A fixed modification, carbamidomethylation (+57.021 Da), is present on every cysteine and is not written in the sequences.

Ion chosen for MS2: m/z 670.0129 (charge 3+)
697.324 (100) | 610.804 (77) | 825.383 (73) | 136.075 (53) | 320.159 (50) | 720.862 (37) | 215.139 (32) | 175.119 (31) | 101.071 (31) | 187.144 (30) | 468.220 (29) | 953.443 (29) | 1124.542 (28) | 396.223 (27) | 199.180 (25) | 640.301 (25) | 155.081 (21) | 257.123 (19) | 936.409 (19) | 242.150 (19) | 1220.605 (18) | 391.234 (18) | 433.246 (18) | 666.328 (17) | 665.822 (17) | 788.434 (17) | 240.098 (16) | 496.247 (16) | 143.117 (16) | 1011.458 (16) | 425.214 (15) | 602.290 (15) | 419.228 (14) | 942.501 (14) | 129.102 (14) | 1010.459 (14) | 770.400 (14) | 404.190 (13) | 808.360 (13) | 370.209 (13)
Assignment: VGYVLQQPGIQQGGSASYR (prob. 0.99)
Modifications: none; Formula: C88H138N26O28; Calculated mass: 2007.0174 Da; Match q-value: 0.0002
Marked peaks:
y1: 175.119
y3: 425.214
y4: 496.247
y6: 640.301
y7: 697.324
y8: 825.383
y9: 953.443
y12: 1220.605
y12++: 610.804
b3: 320.159
b4: 419.228
b7: 788.434
b9: 942.501
y8-NH3: 808.360
y8-H2O++: 404.190
y9-NH3: 936.409
y9-H2O++: 468.220
y12-NH3++: 602.290
y13-H2O++: 665.822
a2: 129.102
a4: 391.234
internal-PG: 155.081
internal-LQ: 242.150
internal-QQ: 257.123
internal-LQQ: 370.209
internal-QPGI: 396.223
internal-GYVL: 433.246
imm(Q): 101.071
imm(Y): 136.075
y13-H2O++ isotope: 666.328

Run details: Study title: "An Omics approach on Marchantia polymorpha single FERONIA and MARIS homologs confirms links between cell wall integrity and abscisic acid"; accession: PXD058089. Sample: Marchantia polymorpha. Conditions of this sample: run type: fraction series; material: thallus with rhizoids; pooled conditions: Tak-1, Tak-2, Mpfer-1, Mpmri-1; extract: strong cation exchange fractionation; fraction: SCX fraction 6. The enzyme used for digestion was trypsin. The instrument was Q Exactive Plus, and the fragmentation method was HCD.